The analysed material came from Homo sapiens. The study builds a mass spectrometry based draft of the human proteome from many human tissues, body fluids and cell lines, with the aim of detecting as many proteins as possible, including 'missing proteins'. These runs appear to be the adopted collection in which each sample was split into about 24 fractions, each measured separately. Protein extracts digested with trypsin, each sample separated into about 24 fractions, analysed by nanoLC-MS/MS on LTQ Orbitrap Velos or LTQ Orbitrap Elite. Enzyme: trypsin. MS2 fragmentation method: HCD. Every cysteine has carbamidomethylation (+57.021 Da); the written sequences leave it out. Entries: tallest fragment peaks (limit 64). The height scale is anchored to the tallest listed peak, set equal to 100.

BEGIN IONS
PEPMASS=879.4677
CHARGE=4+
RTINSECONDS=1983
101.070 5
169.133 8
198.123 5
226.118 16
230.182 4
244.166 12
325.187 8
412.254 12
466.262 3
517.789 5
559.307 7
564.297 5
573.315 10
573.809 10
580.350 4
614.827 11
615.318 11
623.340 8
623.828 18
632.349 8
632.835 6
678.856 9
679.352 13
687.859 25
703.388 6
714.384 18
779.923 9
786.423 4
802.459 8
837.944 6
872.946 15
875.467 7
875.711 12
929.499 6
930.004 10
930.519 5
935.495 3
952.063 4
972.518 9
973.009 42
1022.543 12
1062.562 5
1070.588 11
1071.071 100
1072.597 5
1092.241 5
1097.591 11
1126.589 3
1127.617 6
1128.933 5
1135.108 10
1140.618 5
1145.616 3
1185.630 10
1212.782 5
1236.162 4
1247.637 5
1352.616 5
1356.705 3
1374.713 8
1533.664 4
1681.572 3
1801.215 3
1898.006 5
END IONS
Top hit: PQVQLHVQSQTQPVSLAN[Deamidated]TQPRGPPASSPAPAPK - 85%
Modified residues: deamidation on N18 | Molecular formula: C153H248N46O49 | Calculated monoisotopic mass: 3513.8328 Da | Mass error: +2.5 ppm | Explained intensity: 71% | Bonds covered: 16 of 33 | Protein match: Zyxin (ZYX, Q15942) | Observed mass: 3513.842 Da
Identified fragments: 101.070 -> Q immonium, 198.123 -> a2+, 226.118 -> b2+, 244.166 -> y2+, 325.187 -> b3+, 412.254 -> y4+, 466.262 -> y5-NH3+, 564.297 -> b10-H2O++, 573.315 -> b10++, 580.350 -> y6+, 614.827 -> b11-H2O++, 615.318 -> b11-NH3++, 623.828 -> b11++, 678.856 -> b12-H2O++, 679.352 -> b12-NH3++, 687.859 -> b12++, 703.388 -> b6+, 714.384 -> y22+++, 779.923 -> y16++, 802.459 -> b7+, 872.946 -> y18++, 929.499 -> y19++, 930.004 -> y19++ 13C, 930.519 -> b8+, 973.009 -> y20++, 1022.543 -> y21++, 1062.562 -> y22-NH3++, 1071.071 -> y22++, 1126.589 -> y23-NH3++, 1135.108 -> y23++, 1145.616 -> b10+, 1185.630 -> y24++, 1356.705 -> b12-H2O+, 1374.713 -> b12+